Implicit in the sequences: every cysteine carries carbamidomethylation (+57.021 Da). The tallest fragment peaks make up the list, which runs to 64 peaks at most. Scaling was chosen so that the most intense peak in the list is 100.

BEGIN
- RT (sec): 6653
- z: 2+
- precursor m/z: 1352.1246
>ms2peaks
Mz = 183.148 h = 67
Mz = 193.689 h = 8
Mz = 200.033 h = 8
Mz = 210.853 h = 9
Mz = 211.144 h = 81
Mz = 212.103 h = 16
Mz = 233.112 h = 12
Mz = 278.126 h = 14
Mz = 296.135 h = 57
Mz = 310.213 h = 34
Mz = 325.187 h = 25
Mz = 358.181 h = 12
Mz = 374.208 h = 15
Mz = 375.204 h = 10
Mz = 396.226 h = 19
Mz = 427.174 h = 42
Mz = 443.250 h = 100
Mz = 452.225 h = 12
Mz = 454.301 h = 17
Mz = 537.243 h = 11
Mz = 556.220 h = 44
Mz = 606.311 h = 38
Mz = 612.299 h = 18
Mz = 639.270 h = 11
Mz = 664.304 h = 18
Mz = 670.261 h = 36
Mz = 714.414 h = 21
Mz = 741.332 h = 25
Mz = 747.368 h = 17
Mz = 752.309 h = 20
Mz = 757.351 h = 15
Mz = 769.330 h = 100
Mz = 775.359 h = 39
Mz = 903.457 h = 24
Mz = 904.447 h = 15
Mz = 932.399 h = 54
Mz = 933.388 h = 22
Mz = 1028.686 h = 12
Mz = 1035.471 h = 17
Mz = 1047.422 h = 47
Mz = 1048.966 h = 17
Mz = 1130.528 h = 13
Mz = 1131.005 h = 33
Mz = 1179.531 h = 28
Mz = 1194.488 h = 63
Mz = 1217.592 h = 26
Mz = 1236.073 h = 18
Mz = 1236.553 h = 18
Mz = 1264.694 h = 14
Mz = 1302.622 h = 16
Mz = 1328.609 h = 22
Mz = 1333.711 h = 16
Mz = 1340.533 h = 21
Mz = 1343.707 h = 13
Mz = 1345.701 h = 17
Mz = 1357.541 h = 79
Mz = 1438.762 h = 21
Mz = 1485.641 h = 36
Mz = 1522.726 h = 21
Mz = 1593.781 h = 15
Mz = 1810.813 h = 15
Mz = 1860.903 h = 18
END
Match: YIYDQCPAVAGYGPIEQ[+0.9840]LPDYNR
Confidence: favoured, 75%
Competing matches: -
Precursor neutral mass: 2702.235 Da
Explained peaks:
m/z 1522.726: y(13)+
m/z 664.304: y(5)+
m/z 1860.903: y(17)+
m/z 1035.471: y(8)+
m/z 1302.622: y(11)+
m/z 1593.781: y(14)+
m/z 1130.528: y(9)-H2O+
m/z 452.225: y(3)+
m/z 537.243: b(4)-H2O+

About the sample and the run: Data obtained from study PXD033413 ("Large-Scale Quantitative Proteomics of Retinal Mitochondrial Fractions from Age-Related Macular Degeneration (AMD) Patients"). Taxon: Homo sapiens. The sample: material: retinal pigment epithelium, organelle-enriched fraction; clinical group: early AMD (Minnesota Grading System stage 2). Proteolytic enzyme: trypsin. The data come from Orbitrap Fusion Lumos.